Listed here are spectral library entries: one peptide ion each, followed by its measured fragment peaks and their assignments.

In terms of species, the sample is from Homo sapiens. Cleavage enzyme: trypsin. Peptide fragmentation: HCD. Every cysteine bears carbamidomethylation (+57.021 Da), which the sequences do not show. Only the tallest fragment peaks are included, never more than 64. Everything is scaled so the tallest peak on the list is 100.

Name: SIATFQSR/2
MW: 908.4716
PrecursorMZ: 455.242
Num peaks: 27
120.081 6 imm(F)
128.107 4
129.102 2
136.075 1
145.097 2
173.128 92 a2
175.119 4 y1
201.123 26 b2
213.992 1
262.150 3 y2
272.160 3 b3
276.134 1 internal FQ
295.011 1
305.990 3
306.975 1
346.179 4 y6-H2O 2+
373.182 1 y3-NH3
390.208 7 y3
464.966 3
465.954 7
501.314 3
520.254 1 y4-NH3
537.275 16 y4
638.323 27 y5
648.309 1
691.349 14 y6-H2O
709.360 100 y6
Assignment confidence: very high

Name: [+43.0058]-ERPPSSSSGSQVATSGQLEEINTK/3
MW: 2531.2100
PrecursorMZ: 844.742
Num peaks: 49
194.624 4
200.139 6 internal QV-CO
226.118 6
228.134 6 internal QV
274.191 3
276.157 4
329.156 26 b2
329.379 4
336.940 3
362.204 19 y3
433.355 4
475.288 5 y4
499.224 6 b10-H2O 2+
507.743 4
508.226 5 b10 2+
537.961 4
559.789 4 y10 2+
563.248 14 b11-H2O 2+
572.257 7 b11 2+
600.338 7
604.330 7 y5
613.286 4 b12-NH3 2+
618.363 6
621.789 24 b12 2+
665.333 6
697.324 6 b6
708.332 4
733.370 21 y6
763.629 6
795.946 5
798.982 41
799.168 43
799.374 100
799.575 32
799.768 30
799.965 7
826.387 6
838.739 5 precursor-H2O 3+
839.404 6
846.455 20 y7
871.386 5 b8
1015.446 4 b10
1031.528 28 y9
1118.563 20 y10
1143.508 38 b11
1219.610 33 y11
1242.572 18 b12
1290.653 20 y12
1313.607 8 b13
Assignment confidence: very high